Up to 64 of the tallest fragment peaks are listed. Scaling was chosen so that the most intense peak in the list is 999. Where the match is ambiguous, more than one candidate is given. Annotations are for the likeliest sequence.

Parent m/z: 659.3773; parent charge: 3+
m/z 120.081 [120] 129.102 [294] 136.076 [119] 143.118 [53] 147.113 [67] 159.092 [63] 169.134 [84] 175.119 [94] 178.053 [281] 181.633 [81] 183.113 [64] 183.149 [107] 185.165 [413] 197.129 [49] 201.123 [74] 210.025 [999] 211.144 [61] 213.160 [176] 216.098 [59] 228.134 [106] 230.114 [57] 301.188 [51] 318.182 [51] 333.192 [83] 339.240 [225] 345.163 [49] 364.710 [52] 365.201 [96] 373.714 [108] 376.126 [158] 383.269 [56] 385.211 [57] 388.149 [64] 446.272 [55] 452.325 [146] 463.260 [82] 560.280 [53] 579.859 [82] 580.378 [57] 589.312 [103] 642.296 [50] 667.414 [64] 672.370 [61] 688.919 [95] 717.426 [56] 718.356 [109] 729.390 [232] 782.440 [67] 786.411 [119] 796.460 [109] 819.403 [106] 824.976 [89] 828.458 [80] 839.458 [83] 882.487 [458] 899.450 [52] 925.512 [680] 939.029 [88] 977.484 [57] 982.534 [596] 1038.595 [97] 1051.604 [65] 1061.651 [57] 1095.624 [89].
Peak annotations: y(1) +R 175.119; y(4) +TLG 446.272; y(6) +PE 672.370; y(7) +G 729.390; y(7)^2+ 365.201; y(8) +V 828.458; y(9) +P 925.512; y(9)^2+ 463.260; y(10) +I 1038.595; y(13)^2+ +PIK 688.919; y(16)^2+ +SGA 796.460; y(17)^2+ +D[Carbamidomethyl] 882.487; y(18)^2+ +L 939.029; b(2) +VL 213.160; b(3) +D[Carbamidomethyl] 385.211; a(2) 185.165; int. SGA 216.098; int. PIK 339.240; int. D[Carbamidomethyl]SGA 388.149; int. PIKI 452.325
Possible peptides:
#1 VLD[Carbamidomethyl]SGAPIKIPVGPETLGR | 0.80
#2 VLDSGAPIK[Carbamidomethyl]IPVGPETLGR | 0.05
Too few site-determining ions to place the modification firmly.
Species: Mus musculus

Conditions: Sample: Mus musculus. Sample details: material: keratinocytes; genotype: Cre-inducible TurboID-MAP3K1 transgenic. Peptides were generated by digestion with trypsin. Acquisition details: instrument Orbitrap Eclipse, fragmentation HCD.